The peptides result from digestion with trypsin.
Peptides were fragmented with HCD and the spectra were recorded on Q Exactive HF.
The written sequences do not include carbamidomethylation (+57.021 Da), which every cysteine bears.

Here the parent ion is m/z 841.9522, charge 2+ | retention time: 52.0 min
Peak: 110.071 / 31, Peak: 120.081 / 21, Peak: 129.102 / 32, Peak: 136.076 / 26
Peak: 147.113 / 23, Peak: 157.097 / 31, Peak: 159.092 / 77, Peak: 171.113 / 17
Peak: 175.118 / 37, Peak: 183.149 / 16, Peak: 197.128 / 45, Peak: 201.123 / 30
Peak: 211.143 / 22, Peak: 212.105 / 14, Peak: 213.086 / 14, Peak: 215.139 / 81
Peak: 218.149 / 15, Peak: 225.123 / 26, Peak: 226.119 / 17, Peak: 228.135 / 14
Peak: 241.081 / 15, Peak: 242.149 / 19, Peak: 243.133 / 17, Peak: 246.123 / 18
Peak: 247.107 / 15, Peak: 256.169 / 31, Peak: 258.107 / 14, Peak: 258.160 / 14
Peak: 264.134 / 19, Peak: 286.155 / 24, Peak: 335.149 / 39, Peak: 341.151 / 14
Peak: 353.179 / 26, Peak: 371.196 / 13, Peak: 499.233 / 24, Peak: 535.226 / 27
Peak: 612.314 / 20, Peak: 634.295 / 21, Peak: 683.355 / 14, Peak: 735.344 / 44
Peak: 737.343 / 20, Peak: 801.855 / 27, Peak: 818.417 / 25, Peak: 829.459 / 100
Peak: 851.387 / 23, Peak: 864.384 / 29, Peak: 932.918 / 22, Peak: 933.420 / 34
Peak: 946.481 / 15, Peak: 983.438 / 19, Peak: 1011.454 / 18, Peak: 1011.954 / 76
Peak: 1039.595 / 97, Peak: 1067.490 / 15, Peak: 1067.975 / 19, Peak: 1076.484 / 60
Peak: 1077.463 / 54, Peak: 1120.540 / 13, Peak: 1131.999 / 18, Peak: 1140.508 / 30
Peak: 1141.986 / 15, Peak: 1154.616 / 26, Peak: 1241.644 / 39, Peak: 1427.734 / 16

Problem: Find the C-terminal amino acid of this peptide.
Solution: Residue: lysine (K).

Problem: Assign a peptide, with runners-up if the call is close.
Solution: GVVWSDPLPQCIIAK (prob. 0.99)

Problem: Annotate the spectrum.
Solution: 147.113 = y1 +K | 218.149 = y2 +A | 829.459 = y7 | 1039.595 = y9 +PL | 1154.616 = y10 +D | 1241.644 = y11 +S | 1427.734 = y12 +W | 157.097 = b2 +GV | 201.123 = y2-NH3 | 129.102 = a2 | 499.233 = int. LPQC | 612.314 = int. PQCII | 683.355 = int. PQCIIA | 159.092 = imm W

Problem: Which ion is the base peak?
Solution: Peak m/z 829.459 -> y7: the last 7 residues (PQCIIAK), charge 1+.

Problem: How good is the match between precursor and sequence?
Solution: The theoretical value, m/z 841.9504, yields a relative error of +2.2 ppm.